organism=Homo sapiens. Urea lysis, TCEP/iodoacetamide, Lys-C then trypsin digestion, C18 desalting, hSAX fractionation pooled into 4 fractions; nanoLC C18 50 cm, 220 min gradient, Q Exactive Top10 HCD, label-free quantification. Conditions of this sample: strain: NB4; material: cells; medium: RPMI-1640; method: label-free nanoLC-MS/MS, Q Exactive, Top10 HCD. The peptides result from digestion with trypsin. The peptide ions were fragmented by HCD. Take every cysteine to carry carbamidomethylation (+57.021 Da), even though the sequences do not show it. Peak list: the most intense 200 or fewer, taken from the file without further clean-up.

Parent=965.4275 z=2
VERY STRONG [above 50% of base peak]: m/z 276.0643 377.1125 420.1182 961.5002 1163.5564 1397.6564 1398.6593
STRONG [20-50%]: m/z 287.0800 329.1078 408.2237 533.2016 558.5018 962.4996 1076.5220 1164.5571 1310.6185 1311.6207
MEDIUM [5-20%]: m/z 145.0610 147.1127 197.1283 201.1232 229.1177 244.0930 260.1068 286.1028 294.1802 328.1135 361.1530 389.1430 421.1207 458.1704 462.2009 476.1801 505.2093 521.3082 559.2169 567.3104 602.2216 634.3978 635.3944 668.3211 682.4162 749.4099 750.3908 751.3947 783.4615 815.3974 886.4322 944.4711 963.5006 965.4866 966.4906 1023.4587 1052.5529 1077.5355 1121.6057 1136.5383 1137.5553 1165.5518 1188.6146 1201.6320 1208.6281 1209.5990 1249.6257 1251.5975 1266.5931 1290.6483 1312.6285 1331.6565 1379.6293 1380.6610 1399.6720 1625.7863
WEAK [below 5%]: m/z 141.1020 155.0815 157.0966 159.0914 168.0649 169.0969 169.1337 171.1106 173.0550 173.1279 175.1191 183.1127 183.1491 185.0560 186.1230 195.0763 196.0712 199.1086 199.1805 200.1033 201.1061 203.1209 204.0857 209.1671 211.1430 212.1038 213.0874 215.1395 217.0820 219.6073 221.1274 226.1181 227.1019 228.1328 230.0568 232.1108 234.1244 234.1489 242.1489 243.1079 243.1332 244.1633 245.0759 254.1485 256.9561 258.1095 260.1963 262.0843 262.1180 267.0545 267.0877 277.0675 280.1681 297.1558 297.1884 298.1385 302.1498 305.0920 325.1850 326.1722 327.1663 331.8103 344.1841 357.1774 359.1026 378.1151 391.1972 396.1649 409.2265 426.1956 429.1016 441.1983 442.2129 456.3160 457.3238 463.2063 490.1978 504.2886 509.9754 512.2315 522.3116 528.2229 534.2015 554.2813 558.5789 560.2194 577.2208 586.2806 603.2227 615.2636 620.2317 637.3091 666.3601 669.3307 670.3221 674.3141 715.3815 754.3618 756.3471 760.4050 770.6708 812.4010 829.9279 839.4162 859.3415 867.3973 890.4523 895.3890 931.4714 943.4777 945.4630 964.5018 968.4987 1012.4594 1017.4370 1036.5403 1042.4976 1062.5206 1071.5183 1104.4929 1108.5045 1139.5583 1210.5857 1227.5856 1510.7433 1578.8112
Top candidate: (+43.01)-TCDISFSDPDDLLNFK, probability 99%
Chemical formula: C83H124N20O31S
Error: -3.0 ppm
Bonds covered: 14 of 15
Protein match: NEDD8-conjugating enzyme Ubc12 (UBE2M, P61081)
Position in protein: 46-61
Neutral mass: 1928.840 Da
Order taken from the database: P9-D10
Peak identities: 961.5002 is y8, 1397.6564 is y12, 420.1182 is b3, 276.0643 is CD internal, 1398.6593 is y12 iso1, 1163.5564 is y10, 962.4996 is y8 iso1, 1164.5571 is y10 iso1, 1310.6185 is y11, 1076.5220 is y9, 1311.6207 is y11 iso1, 408.2237 is y3, 287.0800 is b2-18, 533.2016 is b4, 634.3978 is y5, 328.1135 is DPD internal, 1399.6720 is y12 iso2, 294.1802 is y2, 521.3082 is y4, 749.4099 is y6, 201.1232 is IS internal, 944.4711 is y8-17, 505.2093 is a4, 421.1207 is b3 iso1, 602.2216 is b5-18, 147.1127 is y1, 963.5006 is y8 iso2, 1165.5518 is y10 iso2, 145.0610 is b1, 1379.6293 is y12-18, 1625.7863 is y14, 229.1177 is DI internal, 668.3211 is PDDLLN internal, 476.1801 is CDIS internal, 1312.6285 is y11 iso2, 669.3307 is PDDLLN internal iso1, 554.2813 is PDDLL internal, 441.1983 is PDDL internal, 964.5018 is y8 iso3, 409.2265 is y3 iso1, 213.0874 is DP internal, 620.2317 is b5, 534.2015 is b4 iso1, 1510.7433 is y13, 234.1244 is NF-28 internal, 173.1279 is IS-28 internal, 277.0675 is CD internal iso1, 391.1972 is y3-17, 943.4777 is y8-18, 603.2227 is b5-18 iso1, 262.1180 is NF internal, 522.3116 is y4 iso1, 504.2886 is y4-17, 305.0920 is b2, 228.1328 is LN internal, 183.1127 is IS-18 internal